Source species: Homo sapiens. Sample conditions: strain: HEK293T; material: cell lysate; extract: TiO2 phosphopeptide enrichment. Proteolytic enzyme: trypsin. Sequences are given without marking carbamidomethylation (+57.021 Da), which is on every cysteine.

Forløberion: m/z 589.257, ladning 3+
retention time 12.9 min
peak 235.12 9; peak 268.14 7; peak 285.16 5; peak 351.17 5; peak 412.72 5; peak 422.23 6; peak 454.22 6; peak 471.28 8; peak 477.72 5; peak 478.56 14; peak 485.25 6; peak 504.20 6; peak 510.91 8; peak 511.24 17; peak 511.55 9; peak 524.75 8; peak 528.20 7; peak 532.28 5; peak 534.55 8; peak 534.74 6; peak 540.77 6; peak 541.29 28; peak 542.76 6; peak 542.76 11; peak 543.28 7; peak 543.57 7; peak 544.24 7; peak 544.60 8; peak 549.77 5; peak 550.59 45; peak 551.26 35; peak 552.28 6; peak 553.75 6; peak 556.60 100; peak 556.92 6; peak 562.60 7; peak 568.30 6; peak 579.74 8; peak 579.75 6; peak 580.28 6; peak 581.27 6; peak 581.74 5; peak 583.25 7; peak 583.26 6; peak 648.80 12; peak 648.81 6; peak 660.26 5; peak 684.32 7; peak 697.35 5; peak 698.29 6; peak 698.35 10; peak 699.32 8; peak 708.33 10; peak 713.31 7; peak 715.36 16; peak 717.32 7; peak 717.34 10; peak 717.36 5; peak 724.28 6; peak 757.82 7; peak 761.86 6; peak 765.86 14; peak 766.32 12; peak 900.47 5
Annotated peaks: 471.28 y5+ | 715.36 y7+ | 422.23 y8++ | 900.47 y9+ | 766.32 y14++ | 543.57 y15+++ | 235.12 b2+ | 568.30 y6-H2O+ | 697.35 y7-H2O+ | 485.25 y10-H3PO4++ | 542.76 y11-H3PO4++ | 648.81 y13-H3PO4++ | 717.34 y14-H3PO4++ | 757.82 y14-NH3++ | 765.86 y15-H3PO4++ | 724.28 b13-H2O++ | 556.60 precursor-H3PO4+++ | 583.25 precursor-H2O+++
Sequence: HPHPDDS[Phospho]GKEDGLGPK - near certain, 99%
Calculated mass: 1764.7468 Da | Matched intensity: 37% | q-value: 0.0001 | Source protein: RNA-binding protein 20 (RBM20, Q5T481) | Taxon: Homo sapiens